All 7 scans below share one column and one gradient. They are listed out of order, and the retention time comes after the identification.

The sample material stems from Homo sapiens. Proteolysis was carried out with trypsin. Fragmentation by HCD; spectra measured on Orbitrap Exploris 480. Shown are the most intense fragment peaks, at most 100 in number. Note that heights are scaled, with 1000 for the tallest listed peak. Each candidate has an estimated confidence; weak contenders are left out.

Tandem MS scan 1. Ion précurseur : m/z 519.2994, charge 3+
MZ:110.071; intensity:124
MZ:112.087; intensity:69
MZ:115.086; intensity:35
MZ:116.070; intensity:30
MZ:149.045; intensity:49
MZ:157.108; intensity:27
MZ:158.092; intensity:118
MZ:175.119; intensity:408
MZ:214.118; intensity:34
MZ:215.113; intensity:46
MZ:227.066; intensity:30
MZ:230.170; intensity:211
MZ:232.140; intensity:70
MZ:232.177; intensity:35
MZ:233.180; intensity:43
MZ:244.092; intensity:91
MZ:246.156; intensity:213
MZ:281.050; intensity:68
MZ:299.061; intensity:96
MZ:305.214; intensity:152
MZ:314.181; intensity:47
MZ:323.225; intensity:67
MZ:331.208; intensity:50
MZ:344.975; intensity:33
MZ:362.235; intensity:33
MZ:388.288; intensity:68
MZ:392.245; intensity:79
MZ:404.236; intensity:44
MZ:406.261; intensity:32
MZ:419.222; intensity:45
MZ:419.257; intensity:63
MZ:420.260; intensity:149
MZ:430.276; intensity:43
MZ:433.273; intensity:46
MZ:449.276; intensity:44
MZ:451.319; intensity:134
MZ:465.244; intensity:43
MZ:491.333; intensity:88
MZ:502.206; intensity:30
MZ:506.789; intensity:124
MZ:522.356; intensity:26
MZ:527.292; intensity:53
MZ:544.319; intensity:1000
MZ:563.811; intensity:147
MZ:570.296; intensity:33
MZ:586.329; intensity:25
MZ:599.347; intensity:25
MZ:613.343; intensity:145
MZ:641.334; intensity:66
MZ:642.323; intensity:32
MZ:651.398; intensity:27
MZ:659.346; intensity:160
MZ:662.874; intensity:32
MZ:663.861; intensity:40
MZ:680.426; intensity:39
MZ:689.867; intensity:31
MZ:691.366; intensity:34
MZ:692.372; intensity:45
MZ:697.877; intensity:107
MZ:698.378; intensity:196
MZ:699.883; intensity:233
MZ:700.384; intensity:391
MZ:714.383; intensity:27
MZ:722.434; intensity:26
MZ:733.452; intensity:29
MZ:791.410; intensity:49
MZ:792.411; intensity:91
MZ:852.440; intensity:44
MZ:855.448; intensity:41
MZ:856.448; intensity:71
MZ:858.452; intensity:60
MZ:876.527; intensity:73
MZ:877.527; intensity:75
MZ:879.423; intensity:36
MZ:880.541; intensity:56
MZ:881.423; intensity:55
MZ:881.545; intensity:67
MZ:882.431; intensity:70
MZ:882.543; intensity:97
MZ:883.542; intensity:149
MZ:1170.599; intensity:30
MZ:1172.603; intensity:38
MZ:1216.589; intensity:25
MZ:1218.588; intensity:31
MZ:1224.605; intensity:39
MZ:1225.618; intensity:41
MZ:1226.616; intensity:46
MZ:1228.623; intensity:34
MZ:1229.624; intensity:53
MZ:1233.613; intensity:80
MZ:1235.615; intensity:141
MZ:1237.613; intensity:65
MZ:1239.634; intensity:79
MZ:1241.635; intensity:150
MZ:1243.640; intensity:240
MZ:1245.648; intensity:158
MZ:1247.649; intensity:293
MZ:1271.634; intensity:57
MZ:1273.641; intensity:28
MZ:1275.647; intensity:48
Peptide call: [+304.2071]-C[+57.0215]K[+304.2071]N[+0.9840]NVVGR
Probability: 99%
Fragment matches: R-NH3 immonium (112.087); y1-H2O (157.108); y1-NH3 (158.092); y1 (175.119); y2-NH3 (215.113); y2 (232.140); intact tag (305.214); y3-NH3 (314.181); y3 (331.208); y4 (430.276); b2++ (449.276); b1 (465.244); b3++ (506.789); y5-NH3 (527.292); y5 (544.319); b4++ (563.811); b5++ (613.343); y6-NH3 (642.323); y6 (659.346); b6++ (662.874)
Elution time: 29.9 minutes

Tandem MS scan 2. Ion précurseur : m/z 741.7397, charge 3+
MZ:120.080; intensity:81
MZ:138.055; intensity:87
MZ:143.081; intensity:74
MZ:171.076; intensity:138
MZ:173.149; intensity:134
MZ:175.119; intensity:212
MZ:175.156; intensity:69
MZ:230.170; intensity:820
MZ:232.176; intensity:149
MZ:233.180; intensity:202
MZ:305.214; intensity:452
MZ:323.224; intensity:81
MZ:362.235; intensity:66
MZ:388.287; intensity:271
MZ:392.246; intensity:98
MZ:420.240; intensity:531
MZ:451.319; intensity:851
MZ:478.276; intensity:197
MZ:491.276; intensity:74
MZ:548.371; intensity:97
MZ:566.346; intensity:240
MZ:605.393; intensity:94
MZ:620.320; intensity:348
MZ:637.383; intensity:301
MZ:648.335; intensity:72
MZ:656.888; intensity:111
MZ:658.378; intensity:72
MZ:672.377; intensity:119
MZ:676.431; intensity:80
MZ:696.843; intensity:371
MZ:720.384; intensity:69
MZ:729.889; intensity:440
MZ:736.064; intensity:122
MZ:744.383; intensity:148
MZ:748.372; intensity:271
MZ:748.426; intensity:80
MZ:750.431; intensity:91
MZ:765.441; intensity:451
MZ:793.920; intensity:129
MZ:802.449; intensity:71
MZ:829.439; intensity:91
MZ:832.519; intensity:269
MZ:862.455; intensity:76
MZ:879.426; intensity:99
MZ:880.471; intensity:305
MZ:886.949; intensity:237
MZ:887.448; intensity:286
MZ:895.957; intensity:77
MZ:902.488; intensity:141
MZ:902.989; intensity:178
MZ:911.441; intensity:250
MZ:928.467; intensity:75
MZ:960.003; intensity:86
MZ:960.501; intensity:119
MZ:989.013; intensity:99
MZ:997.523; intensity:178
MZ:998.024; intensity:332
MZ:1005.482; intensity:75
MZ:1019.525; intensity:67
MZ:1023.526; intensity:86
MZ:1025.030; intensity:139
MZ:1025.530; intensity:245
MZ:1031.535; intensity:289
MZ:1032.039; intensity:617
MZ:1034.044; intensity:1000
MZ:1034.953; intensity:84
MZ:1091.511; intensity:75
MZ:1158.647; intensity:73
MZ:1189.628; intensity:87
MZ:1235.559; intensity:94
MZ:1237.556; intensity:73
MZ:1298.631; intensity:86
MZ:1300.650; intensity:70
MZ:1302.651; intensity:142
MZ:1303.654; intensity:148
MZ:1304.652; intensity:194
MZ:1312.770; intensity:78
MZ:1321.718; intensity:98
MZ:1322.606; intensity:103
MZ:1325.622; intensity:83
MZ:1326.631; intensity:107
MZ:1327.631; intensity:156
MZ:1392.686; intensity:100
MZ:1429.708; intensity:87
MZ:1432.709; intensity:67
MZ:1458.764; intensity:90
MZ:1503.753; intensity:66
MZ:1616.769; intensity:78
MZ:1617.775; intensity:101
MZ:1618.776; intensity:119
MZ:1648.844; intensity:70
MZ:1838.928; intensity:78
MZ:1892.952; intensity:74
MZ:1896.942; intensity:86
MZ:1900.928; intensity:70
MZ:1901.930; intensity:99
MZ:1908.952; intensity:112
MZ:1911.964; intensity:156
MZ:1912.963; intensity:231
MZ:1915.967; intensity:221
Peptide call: [+304.2071]-N[+0.9840]AEQYK[+304.2071]DQADK[+304.2071]
Probability: 99%
Fragment matches: intact tag (305.214); a1 (392.246); b1 (420.240); y1 (451.319); b2 (491.276); y2 (566.346); b3 (620.320); y3 (637.383); y6++ (656.888); b6++ (672.377); a4 (720.384); b7++ (729.889); prec-NH3+++ (736.064); b4 (748.372); y4 (765.441); b8++ (793.920); y8++ (802.449); b9++ (829.439); y5-H2O (862.455); y5 (880.471); b10++ (886.949); b10++ isotope (887.448); y10++ (902.488); y10++ isotope (902.989); b5 (911.441); y6 (1312.770); b7 (1458.764)
Elution time: 45.1 minutes

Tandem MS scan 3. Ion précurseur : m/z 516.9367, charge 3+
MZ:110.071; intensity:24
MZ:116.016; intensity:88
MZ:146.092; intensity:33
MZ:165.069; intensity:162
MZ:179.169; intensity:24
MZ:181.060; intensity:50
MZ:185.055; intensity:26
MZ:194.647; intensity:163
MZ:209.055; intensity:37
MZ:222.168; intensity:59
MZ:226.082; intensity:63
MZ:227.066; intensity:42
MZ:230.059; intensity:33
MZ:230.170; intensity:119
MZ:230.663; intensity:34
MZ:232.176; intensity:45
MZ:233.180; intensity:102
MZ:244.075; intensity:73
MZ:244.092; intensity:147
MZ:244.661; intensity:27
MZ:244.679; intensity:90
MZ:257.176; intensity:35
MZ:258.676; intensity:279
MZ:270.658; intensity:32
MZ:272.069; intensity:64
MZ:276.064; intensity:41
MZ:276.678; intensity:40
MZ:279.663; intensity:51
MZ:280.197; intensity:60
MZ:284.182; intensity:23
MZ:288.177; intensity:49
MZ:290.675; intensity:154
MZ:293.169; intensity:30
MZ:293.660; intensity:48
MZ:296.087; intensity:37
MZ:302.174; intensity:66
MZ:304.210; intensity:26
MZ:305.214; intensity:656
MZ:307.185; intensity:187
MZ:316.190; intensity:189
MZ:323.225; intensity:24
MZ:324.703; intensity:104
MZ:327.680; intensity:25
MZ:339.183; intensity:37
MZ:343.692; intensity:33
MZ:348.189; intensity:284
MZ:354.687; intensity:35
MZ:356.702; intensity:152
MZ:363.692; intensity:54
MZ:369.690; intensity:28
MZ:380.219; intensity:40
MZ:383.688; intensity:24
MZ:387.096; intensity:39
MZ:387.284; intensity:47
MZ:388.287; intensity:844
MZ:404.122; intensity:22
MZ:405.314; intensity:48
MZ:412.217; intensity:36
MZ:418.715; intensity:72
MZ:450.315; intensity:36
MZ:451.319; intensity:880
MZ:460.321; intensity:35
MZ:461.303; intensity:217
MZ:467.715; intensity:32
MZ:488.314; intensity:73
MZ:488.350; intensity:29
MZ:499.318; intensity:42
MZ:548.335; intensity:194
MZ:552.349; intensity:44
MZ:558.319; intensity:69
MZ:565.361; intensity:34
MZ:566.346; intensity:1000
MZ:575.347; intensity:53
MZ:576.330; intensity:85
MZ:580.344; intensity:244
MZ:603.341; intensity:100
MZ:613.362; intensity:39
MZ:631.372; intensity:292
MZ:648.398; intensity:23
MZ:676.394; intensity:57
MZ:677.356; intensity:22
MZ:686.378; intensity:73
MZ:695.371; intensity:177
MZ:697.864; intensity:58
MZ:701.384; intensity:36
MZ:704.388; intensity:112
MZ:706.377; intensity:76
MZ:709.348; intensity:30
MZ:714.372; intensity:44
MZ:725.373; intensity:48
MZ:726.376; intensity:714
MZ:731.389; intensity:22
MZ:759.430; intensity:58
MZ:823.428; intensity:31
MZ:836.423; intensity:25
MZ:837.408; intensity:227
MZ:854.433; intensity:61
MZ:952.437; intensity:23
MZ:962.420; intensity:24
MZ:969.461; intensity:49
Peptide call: M[+15.9949]K[+304.2071]DQC[+57.0215]DK[+304.2071]
Probability: 99%
Fragment matches: internal DQ (244.092); internal C[+57.0215]D (276.064); b2++ (290.675); intact tag (305.214); b3-H2O++ (339.183); b3++ (348.189); y3-H2O++ (354.687); y3++ (363.692); internal DQC[+57.0215] (404.122); b4++ (412.217); y4-H2O++ (418.715); y1 (451.319); y2-H2O (548.335); a2 (552.349); y2 (566.346); b2 (580.344); b3-CH4SO (631.372); internal K[+304.2071]DQ (676.394); b3-H2O (677.356); b3 (695.371); y6++ (701.384); y3-NH3 (709.348); y3 (726.376); b4-CH4SO (759.430); b4 (823.428); y4-H2O (836.423); y4-NH3 (837.408); y4 (854.433); y5-NH3 (952.437); y5 (969.461)
Elution time: 21.0 minutes

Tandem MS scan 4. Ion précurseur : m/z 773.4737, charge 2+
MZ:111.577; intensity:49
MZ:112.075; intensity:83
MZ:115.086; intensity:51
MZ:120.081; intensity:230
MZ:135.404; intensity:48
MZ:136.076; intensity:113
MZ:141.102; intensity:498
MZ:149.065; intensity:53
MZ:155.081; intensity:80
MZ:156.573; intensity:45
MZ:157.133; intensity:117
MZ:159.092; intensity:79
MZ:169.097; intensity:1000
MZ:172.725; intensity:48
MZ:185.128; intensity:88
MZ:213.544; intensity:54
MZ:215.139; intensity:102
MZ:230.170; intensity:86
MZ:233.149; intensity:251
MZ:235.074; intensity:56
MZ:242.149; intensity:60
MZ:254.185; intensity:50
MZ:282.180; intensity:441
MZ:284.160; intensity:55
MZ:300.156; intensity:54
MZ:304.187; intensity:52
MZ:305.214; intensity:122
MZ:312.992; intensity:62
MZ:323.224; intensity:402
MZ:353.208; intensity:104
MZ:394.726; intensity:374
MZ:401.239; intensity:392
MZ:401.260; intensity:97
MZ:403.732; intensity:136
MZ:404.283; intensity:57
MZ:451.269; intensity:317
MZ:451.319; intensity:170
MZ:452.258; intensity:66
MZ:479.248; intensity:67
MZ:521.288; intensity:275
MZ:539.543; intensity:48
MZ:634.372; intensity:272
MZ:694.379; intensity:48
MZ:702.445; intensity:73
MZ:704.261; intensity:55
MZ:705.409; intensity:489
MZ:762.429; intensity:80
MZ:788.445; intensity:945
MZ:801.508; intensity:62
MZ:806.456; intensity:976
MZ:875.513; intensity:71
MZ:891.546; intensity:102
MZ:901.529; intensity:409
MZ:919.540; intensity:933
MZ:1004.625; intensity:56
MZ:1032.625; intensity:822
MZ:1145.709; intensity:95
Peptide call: [+304.2071]-TDIATLLIPAIT
Probability: 99%
Fragment matches: internal PA-CO (141.102); internal IA-CO (157.133); internal PA (169.097); internal IA (185.128); y2-H2O (215.139); y2 (233.149); internal IPA (282.180); internal DIA (300.156); y3 (304.187); intact tag (305.214); y4 (401.239); b2 (521.288); b3 (634.372); b4 (705.409); b5-H2O (788.445); b5 (806.456); a6 (891.546); b6-H2O (901.529); b6 (919.540); a7 (1004.625); b7 (1032.625); b8 (1145.709)
Elution time: 107.0 minutes

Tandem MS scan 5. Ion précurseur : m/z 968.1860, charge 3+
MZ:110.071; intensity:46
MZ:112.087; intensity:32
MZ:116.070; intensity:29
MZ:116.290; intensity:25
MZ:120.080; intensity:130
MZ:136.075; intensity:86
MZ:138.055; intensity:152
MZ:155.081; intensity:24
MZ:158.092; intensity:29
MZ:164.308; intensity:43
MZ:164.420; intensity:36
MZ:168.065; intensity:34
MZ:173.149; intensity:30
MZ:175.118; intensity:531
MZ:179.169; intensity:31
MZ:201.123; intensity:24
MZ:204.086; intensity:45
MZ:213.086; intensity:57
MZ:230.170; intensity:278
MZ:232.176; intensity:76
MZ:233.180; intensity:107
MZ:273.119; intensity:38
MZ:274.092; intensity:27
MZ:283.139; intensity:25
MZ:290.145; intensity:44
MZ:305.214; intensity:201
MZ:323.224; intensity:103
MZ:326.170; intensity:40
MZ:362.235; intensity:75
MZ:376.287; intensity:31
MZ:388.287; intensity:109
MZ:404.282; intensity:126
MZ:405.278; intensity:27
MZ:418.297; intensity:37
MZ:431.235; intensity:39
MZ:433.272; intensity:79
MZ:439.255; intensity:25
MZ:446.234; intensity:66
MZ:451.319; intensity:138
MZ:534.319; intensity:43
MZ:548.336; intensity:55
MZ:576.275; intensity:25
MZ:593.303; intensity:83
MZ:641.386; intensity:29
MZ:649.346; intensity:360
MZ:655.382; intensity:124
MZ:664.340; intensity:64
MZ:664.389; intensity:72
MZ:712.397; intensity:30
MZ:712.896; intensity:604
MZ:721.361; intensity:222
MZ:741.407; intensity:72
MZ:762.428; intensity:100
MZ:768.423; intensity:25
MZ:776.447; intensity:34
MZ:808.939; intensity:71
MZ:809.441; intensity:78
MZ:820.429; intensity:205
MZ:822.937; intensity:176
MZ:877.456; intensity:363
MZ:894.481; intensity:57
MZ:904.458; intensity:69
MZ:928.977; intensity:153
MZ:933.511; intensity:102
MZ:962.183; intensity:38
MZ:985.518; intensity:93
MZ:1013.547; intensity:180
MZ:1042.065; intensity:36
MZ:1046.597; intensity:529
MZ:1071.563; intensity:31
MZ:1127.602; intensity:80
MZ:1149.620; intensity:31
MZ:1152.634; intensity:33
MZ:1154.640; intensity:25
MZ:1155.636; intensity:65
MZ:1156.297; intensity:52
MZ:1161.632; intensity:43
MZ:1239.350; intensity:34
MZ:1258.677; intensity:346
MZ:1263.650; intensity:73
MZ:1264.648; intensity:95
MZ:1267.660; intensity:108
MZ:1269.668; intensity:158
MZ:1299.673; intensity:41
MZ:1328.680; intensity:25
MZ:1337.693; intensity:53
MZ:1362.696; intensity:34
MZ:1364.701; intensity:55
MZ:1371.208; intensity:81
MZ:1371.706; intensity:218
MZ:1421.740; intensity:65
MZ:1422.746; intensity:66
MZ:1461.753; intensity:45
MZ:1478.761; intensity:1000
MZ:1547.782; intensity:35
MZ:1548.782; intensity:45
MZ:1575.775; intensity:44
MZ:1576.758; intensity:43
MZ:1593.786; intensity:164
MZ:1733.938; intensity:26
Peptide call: [+304.2071]-GATDIDK[+304.2071]N[+0.9840]GYPDLIVGAFGVDR
Probability: 99%
Fragment matches: R-NH3 immonium (112.087); F immonium (120.080); Y immonium (136.075); y1-NH3 (158.092); y1 (175.118); internal PD (213.086); y2-NH3 (273.119); y2 (290.145); intact tag (305.214); internal PDL (326.170); b1 (362.235); a2 (405.278); b2 (433.272); internal PDLI (439.255); y4 (446.234); b3 (534.319); internal DK[+304.2071] (548.336); y5-NH3 (576.275); y5 (593.303); b4 (649.346); b7++ (655.382); y6 (664.340); b8++ (712.896); y7 (721.361); b9++ (741.407); b5 (762.428); internal K[+304.2071]N[+0.9840]GY (768.423); internal DIDK[+304.2071] (776.447); y8 (820.429); b10++ (822.937); b6 (877.456); b12++ (928.977); y9 (933.511); prec-H2O+++ (962.183); b13++ (985.518); y16++ (1013.547); b14++ (1042.065); y10 (1046.597); y18++ (1127.602); y11 (1161.632); y12 (1258.677); y13 (1421.740); y13 isotope (1422.746); y14 (1478.761); y15-H2O (1575.775); y15-NH3 (1576.758); y15 (1593.786)
Elution time: 95.5 minutes

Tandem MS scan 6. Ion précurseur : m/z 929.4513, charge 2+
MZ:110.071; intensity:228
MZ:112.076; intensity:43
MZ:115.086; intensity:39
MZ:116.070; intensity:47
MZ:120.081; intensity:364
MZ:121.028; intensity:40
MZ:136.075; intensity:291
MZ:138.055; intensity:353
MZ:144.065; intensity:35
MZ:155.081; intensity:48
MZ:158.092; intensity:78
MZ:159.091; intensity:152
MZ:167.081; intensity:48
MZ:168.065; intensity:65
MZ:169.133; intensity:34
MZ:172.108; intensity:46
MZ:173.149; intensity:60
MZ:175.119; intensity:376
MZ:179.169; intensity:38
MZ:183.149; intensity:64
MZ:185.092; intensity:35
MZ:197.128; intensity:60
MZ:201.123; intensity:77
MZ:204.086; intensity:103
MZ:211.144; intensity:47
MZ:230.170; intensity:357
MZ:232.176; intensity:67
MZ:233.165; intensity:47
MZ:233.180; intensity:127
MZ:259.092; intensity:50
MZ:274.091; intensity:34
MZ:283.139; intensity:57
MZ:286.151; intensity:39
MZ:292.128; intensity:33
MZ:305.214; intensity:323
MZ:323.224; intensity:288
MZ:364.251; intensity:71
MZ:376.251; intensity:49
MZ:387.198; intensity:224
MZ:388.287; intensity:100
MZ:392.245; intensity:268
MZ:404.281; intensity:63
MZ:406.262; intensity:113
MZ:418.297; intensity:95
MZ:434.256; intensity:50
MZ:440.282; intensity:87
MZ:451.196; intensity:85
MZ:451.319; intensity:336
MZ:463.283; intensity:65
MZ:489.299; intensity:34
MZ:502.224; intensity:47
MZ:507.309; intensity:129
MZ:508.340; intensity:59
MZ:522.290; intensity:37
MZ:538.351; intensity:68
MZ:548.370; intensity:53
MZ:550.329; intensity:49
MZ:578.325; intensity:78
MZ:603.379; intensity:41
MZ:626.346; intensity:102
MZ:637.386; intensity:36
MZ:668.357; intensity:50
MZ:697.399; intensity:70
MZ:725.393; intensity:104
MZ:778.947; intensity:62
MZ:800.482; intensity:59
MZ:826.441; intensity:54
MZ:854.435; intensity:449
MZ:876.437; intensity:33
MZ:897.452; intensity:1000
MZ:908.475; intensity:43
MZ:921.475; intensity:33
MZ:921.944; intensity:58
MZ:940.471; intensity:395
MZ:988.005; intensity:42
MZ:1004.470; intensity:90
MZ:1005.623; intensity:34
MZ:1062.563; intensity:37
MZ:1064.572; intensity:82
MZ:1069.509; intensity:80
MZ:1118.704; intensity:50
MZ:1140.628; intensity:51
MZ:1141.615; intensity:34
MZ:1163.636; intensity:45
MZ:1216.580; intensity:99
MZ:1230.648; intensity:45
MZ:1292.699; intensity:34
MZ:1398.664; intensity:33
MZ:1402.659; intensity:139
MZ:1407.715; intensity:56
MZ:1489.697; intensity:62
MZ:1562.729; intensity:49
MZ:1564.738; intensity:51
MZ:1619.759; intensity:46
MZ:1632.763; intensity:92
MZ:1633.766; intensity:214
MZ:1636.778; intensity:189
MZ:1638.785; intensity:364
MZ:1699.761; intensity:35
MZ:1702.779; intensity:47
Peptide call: [+304.2071]-SWFEPLVEDM[+15.9949]Q[+0.9840]R
Probability: 99%
Fragment matches: F immonium (120.081); y1-NH3 (158.092); W immonium (159.091); y1 (175.119); y2-H2O (286.151); intact tag (305.214); a1 (364.251); y3-CH4SO (387.198); b1 (392.245); y3 (451.196); y4-CH4SO (502.224); a2 (550.329); b2 (578.325); a3 (697.399); b3 (725.393); a4 (826.441); b4 (854.435); prec-CH4SO++ (897.452); y8-CH4SO (940.471); y8 (1004.470); b6 (1064.572); y9-CH4SO (1069.509); b7 (1163.636); y10-CH4SO (1216.580); y11-CH4SO (1402.659); b9 (1407.715)
Elution time: 92.5 minutes

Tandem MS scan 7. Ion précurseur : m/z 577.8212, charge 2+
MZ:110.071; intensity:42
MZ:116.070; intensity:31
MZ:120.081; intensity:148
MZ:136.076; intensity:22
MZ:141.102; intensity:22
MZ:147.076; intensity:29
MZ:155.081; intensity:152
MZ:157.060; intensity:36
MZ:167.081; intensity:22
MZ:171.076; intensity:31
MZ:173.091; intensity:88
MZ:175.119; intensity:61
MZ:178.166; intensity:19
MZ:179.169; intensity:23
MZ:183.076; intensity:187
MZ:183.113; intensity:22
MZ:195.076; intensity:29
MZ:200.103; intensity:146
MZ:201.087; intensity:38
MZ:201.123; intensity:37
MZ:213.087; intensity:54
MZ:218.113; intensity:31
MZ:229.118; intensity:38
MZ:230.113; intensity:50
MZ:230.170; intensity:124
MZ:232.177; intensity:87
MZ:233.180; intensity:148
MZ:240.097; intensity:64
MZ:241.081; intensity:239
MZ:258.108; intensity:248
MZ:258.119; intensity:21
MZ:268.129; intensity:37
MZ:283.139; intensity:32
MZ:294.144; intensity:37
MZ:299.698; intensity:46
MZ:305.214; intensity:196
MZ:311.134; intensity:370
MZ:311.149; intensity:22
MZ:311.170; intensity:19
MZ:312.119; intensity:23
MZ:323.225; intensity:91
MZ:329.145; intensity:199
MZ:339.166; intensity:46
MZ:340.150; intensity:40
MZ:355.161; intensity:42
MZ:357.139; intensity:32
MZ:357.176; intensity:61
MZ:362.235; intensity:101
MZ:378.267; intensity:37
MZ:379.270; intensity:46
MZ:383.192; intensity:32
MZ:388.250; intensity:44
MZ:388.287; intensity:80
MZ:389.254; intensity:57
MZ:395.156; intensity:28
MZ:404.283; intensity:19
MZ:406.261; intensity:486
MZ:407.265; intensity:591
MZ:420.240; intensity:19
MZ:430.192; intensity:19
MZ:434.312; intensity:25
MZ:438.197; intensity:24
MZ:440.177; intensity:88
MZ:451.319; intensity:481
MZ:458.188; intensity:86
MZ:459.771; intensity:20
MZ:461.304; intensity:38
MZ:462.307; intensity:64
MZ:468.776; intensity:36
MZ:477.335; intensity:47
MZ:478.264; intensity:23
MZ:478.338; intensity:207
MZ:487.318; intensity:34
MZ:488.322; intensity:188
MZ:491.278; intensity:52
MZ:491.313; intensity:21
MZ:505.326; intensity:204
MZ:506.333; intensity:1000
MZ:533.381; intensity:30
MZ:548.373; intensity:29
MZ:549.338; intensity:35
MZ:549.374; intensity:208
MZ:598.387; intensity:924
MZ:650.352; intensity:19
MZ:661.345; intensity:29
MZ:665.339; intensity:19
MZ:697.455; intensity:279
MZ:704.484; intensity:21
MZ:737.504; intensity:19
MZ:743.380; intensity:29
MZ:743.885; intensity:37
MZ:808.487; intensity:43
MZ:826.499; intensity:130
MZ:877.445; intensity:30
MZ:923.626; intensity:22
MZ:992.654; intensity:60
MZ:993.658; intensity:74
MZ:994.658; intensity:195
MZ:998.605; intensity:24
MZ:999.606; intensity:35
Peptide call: EAQEVFK[+304.2071]
Probability: 98%
Fragment matches: F immonium (120.081); a2 (173.091); b2-H2O (183.076); b2 (201.087); intact tag (305.214); b3-H2O (311.134); b3-NH3 (312.119); b3 (329.145); internal QEV-H2O (339.166); internal QEV (357.176); a4 (430.192); b4-H2O (440.177); y1 (451.319); b4 (458.188); y5-H2O++ (468.776); y2 (598.387); y3 (697.455); y4-H2O (808.487); y4 (826.499)
Elution time: 41.6 minutes